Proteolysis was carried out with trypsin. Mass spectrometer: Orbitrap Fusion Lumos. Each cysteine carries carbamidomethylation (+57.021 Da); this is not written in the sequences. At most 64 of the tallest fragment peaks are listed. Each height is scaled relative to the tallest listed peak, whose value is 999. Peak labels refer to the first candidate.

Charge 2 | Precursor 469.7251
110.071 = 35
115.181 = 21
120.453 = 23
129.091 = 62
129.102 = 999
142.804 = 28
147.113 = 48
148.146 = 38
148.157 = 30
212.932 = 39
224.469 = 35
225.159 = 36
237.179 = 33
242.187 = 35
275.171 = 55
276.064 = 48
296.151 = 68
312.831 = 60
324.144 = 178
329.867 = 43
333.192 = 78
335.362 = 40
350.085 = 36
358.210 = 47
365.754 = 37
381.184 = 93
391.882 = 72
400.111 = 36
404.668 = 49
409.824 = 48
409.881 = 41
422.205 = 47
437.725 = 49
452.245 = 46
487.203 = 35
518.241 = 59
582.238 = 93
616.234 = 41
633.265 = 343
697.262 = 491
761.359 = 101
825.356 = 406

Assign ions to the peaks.
147.113 [y1], 275.171 [y2], 422.205 [y3], 582.238 [y4], 697.262 [y5], 825.356 [y6], 242.187 [b2], 129.102 [y1-H2O], 358.210 [y3-CH4SO], 518.241 [y4-CH4SO], 633.265 [y5-CH4SO], 761.359 [y6-CH4SO], 404.668 [y6-NH3++], 225.159 [b2-NH3], 437.725 [p-CH4SO++]

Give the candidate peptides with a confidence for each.
LKDCM[+15.9949]QK
Confidence: 0.99
Could also be: -

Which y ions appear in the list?
y1, y2, y3, y4, y5 and y6.

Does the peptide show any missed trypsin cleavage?
The count is 1, after K2.

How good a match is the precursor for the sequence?
Calculated m/z: 469.7253; error: -0.5 ppm.